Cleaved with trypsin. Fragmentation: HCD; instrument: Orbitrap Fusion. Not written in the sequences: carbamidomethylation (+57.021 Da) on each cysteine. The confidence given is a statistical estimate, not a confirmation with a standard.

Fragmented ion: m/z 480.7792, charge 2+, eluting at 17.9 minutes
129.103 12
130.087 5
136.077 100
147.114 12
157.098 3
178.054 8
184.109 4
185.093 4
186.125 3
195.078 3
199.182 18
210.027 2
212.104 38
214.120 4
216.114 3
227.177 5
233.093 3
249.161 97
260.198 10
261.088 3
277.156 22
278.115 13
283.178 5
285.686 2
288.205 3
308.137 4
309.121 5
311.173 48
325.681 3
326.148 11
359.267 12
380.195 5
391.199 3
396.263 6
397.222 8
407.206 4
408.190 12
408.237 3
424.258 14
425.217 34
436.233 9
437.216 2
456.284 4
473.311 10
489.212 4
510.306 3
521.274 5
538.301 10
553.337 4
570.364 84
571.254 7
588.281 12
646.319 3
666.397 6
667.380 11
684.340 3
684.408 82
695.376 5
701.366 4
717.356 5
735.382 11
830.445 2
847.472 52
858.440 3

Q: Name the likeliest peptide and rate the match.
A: IYNPNVIK
Match confidence: 99%

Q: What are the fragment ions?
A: immonium Y (136.077), a2 (249.161), y5 (570.364), y6 (684.408), y7 (847.472), PNV internal (311.173), NP internal (212.104), NPNV internal (425.217), b2 (277.156), PNVI internal (424.258), YN internal (278.115), y1-H2O (129.103), y1 (147.114), y3 (359.267), y6-NH3 (667.380), NPN internal (326.148), y2 (260.198), y4 (473.311), y1-NH3 (130.087), b6 (701.366), y5-NH3 (553.337), NV internal (214.120), y4-NH3 (456.284), NP-CO internal (184.109), YNPN internal (489.212), b6-NH3 (684.340), NV-CO internal (186.125), b3 (391.199), y7-NH3 (830.445), y5^2 (285.686)